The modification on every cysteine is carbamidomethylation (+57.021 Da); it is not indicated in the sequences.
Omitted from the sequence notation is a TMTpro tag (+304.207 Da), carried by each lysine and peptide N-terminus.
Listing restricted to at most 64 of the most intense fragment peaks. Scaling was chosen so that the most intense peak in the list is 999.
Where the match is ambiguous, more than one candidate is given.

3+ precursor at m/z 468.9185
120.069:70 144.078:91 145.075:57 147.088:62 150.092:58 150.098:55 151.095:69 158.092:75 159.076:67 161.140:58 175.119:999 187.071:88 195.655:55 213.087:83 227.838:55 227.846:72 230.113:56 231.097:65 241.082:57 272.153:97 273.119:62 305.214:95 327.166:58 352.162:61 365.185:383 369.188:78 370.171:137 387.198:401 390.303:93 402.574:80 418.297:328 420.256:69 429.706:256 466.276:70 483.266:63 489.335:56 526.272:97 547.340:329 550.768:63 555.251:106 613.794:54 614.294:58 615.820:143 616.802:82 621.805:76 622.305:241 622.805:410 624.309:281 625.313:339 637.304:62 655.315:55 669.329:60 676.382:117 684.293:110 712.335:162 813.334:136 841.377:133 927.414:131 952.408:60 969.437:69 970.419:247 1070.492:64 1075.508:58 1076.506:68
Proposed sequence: IEEGERPDR
Est. probability: 99%
Mods: only the fixed ones
Calculated mass: 1403.7329 Da
Matched intensity: 55%
Cleavages seen: 6 of 8
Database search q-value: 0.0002
Protein's organism: Homo sapiens
Neutral mass: 1403.734 Da
Order taken from the database: G4-E5, P7-D8
Interpreted peaks:
y1 175.119
y3 387.198
y4(2+) 272.153
y6(2+) 365.185
y7(2+) 429.706
b1 418.297
b2 547.340
b3 676.382
b8(2+) 615.820
y1-NH3 158.092
y2-NH3 273.119
y3-H2O 369.188
y3-NH3 370.171
y4-NH3 526.272
y5-NH3 655.315
y6-NH3 712.335
y7-NH3 841.377
y8-H2O 969.437
y8-NH3 970.419
a1 390.303
int. EG-CO 159.076
int. EG 187.071
int. PD 213.087
cleaved tag 305.214

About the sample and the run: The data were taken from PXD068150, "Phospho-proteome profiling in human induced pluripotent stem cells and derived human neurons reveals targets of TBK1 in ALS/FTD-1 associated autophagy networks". The analysed material came from Homo sapiens. The proteins were cleaved with trypsin. For these spectra the fragmentation method was HCD.